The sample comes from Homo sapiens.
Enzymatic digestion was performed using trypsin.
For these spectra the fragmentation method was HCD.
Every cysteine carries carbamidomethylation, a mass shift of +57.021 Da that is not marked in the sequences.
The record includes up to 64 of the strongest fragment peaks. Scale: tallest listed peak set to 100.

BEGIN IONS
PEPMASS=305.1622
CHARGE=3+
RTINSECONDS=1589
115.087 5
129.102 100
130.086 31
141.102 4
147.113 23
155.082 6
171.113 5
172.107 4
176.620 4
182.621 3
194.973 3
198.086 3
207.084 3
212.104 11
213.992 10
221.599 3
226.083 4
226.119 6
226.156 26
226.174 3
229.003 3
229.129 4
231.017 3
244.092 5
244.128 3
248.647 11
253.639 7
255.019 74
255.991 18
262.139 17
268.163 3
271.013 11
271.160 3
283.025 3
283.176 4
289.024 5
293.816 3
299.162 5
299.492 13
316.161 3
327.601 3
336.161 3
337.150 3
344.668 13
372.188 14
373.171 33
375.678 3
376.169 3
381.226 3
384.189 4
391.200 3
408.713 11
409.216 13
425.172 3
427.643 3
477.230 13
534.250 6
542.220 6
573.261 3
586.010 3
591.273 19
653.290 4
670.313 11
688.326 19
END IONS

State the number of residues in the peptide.
It contains 8 residues.

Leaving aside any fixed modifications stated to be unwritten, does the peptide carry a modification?
Yes, the peptide is modified: deamidation on N7.

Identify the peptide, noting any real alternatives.
PKPNSQN(deam)K
Confidence: 99%
Also possible: none in contention

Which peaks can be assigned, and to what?
y1-H2O (129.102); y1-NH3 (130.086); y1 (147.113); b2 (226.156); y2-H2O (244.128); b5-H2O++ (253.639); y2 (262.139); p-H2O+++ (299.162); y6++ (344.668); y3-H2O (372.188); y3-NH3 (373.171); b7-NH3++ (375.678); b7++ (384.189); y7++ (408.713); y4 (477.230); PNSQN(deam) internal (542.220); y5-H2O (573.261); y5 (591.273); y6-H2O (670.313); y6 (688.326)